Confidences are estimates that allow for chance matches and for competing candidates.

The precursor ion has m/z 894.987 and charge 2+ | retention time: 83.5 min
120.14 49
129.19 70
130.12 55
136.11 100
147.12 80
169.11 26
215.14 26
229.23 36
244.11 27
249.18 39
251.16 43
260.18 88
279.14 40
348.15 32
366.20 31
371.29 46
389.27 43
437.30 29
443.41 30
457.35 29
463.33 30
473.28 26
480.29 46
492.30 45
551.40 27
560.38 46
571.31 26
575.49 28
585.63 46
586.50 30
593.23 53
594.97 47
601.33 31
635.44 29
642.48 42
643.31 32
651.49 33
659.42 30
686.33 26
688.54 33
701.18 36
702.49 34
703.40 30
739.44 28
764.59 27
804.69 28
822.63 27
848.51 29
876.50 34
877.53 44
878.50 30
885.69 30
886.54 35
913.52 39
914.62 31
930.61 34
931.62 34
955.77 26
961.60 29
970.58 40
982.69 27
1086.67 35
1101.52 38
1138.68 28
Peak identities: 147.12 (y1 +K); 260.18 (y2 +L); 389.27 (y3 +E); 601.33 (y5 +LV); 688.54 (y6 +S); 876.50 (y8 +GM); 1086.67 (y10 +PI); 492.30 (b4); 913.52 (b8); 457.35 (b8^2); 970.58 (b9 +G); 1101.52 (b10 +M); 551.40 (b10^2); 571.31 (b5-H2O); 686.33 (b6-NH3); 120.14 (imm F)
Proposed sequence: STFRPNPIGMSLVELK [99%]
Modifications: none
Chemical formula: C80H133N21O23S
Calculated mass: 1787.9604 Da
Intensity explained: 28%
Bonds covered: 9 of 15
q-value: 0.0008
Measured neutral mass: 1787.959 Da

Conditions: Enzyme: trypsin. MS/MS on Orbitrap Fusion, fragmentation by HCD. Expect fragment mass errors of up to 0.5 m/z.